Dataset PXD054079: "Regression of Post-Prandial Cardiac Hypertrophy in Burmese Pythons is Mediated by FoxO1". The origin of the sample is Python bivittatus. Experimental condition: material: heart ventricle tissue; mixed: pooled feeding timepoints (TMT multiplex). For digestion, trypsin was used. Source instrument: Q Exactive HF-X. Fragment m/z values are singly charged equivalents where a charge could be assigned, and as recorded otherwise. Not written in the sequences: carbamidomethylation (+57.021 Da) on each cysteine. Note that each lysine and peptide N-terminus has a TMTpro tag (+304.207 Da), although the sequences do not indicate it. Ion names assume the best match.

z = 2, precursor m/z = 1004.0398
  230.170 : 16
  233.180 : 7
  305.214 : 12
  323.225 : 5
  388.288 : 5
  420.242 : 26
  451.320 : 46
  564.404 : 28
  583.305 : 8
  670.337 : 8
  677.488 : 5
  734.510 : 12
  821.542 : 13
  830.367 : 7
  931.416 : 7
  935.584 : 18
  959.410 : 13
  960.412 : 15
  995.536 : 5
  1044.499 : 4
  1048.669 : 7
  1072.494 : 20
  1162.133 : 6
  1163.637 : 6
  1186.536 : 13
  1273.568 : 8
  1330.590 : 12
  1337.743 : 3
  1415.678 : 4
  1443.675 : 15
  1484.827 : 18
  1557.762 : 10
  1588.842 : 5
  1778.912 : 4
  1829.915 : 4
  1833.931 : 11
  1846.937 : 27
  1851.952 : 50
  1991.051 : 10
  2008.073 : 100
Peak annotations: {"305.214": "cleaved tag", "420.242": "b_1+", "451.320": "y_1+", "564.404": "y_2+", "583.305": "b_2+", "670.337": "b_3+", "677.488": "y_3+", "734.510": "y_4+", "821.542": "y_5+", "830.367": "b_4+", "931.416": "a_5+", "935.584": "y_6+", "959.410": "b_5+", "960.412": "b_5+ iso1", "1044.499": "a_6+", "1048.669": "y_7+", "1072.494": "b_6+", "1186.536": "b_7+", "1273.568": "b_8+", "1330.590": "b_9+", "1337.743": "y_9+", "1415.678": "a_10+", "1443.675": "b_10+"}
Rank 1: DYSCEINSGILK [99%]
Elemental formula: C75[13C]14H145N17[15N]4O28S | Share of listed intensity explained: 51% | Backbone bonds with an ion: 11 of 11 | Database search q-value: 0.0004 | From protein: von Willebrand factor A domain-containing protein 8 (VWA8, A0A9F2NQF7) | Position in protein: 625-636 | Observed mass: 2006.065 Da | Stretches of unproven order: none